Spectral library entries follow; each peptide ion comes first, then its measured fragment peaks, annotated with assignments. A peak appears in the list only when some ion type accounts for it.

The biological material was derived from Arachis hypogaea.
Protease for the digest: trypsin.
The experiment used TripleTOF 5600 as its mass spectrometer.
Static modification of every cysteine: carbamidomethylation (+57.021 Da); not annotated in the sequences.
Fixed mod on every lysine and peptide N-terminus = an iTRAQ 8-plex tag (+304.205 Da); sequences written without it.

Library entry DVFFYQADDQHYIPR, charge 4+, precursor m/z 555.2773
1. Mz 110.071, rel 0.25, label Imm-H
2. Mz 136.074, rel 0.72, label Imm-Y
3. Mz 158.092, rel 0.08, label y1-NH3
4. Mz 175.118, rel 0.25, label y1
5. Mz 255.148, rel 0.13, label y2-NH3
6. Mz 272.173, rel 0.40, label y2
7. Mz 305.212, rel 0.14, label intact tag
8. Mz 385.261, rel 0.13, label y3
9. Mz 420.237, rel 1.00, label b1
10. Mz 491.316, rel 0.07, label a2
11. Mz 519.304, rel 0.42, label b2
12. Mz 548.326, rel 0.33, label y4
13. Mz 666.372, rel 0.30, label b3
14. Mz 685.390, rel 0.10, label y5
15. Mz 813.434, rel 0.20, label b4
16. Mz 928.460, rel 0.10, label y7
17. Mz 1043.493, rel 0.13, label y8
18. Mz 1225.573, rel 0.09, label y10-NH3
How sure: 0.99

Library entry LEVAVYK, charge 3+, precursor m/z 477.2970
1. Mz 102.054, rel 0.02, label Imm-E
2. Mz 136.074, rel 0.38, label Imm-Y
3. Mz 305.209, rel 0.13, label intact tag
4. Mz 390.296, rel 0.07, label a1
5. Mz 418.294, rel 0.44, label b1
6. Mz 451.315, rel 0.44, label y1
7. Mz 519.339, rel 0.16, label a2
8. Mz 547.337, rel 1.00, label b2
9. Mz 614.377, rel 0.33, label y2
10. Mz 618.404, rel 0.08, label a3
11. Mz 646.406, rel 0.45, label b3
12. Mz 713.453, rel 0.07, label y3
13. Mz 717.444, rel 0.39, label b4
14. Mz 784.491, rel 0.01, label y4
15. Mz 816.506, rel 0.04, label b5
How sure: 0.95

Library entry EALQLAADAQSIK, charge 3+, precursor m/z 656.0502
1. Mz 406.255, rel 0.29, label a1
2. Mz 451.326, rel 1.00, label y1
3. Mz 477.302, rel 0.25, label a2
4. Mz 505.283, rel 0.65, label b2
5. Mz 564.393, rel 0.44, label y2
6. Mz 590.373, rel 0.23, label a3
7. Mz 618.383, rel 0.33, label b3
8. Mz 651.445, rel 0.38, label y3
9. Mz 746.429, rel 0.79, label b4
10. Mz 762.461, rel 0.23, label y4-NH3
11. Mz 859.528, rel 0.23, label b5
12. Mz 1116.633, rel 0.26, label b8
13. Mz 1220.731, rel 0.43, label y9
How sure: 0.99